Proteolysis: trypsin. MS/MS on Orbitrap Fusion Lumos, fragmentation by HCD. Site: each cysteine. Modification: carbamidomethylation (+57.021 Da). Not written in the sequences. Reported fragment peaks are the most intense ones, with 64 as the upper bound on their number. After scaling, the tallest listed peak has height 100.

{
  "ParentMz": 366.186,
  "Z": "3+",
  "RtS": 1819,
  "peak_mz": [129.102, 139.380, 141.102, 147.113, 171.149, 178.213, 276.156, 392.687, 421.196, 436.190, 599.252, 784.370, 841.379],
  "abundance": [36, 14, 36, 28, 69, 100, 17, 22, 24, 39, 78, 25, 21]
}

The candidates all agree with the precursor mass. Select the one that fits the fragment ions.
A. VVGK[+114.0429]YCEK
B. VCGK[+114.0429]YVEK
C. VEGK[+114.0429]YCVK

VVGK[+114.0429]YCEK, listed as A. Count of matched b and y ions: 6 for A, 2 for B and 1 for C.

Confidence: high, 99%
Explained peaks:
ion	m/z
y(1)-H2O	129.102
y(1)	147.113
a(2)	171.149
y(2)	276.156
y(5)++	421.196
y(3)	436.190
y(4)	599.252
y(5)	841.379